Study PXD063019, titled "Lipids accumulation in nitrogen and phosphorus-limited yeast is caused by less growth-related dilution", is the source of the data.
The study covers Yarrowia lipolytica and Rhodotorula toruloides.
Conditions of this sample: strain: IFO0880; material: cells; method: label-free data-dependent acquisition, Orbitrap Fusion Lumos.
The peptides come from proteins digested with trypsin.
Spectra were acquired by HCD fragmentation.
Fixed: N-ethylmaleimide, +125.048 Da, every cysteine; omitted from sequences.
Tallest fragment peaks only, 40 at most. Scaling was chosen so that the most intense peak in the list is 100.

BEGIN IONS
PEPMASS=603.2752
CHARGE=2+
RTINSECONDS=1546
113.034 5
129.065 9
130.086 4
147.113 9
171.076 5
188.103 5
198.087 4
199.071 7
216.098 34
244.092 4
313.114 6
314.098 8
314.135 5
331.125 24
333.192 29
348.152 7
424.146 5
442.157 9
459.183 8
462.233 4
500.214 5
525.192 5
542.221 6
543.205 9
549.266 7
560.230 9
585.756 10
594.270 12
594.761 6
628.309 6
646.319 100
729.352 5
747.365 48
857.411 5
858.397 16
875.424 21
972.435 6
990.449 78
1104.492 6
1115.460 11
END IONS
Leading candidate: TNDQTPSEWK (very high)
PTMs: none; Chemical formula: C51H76N14O20; Theoretical neutral mass: 1204.5360 Da; Mass error: -0.2 ppm; Intensity explained: 90%; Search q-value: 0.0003; Observed mass: 1204.536 Da; Order not shown by the fragments: none
Assigned peaks:
ion	m/z
y1-NH3	130.086
y1	147.113
a2	188.103
b2-H2O	198.087
b2-NH3	199.071
b2	216.098
internal DQ	244.092
b3-H2O	313.114
b3-NH3	314.098
internal PSE	314.135
b3	331.125
y2	333.192
b4-NH3	442.157
b4	459.183
y3	462.233
internal PSEW	500.214
b5-H2O	542.221
b5-NH3	543.205
y4	549.266
b5	560.230
prec-H2O++	594.270
prec-NH3++	594.761
y5-H2O	628.309
y5	646.319
y6-H2O	729.352
y6	747.365
y7-H2O	857.411
y7-NH3	858.397
y7	875.424
y8-H2O	972.435
y8	990.449
y9	1104.492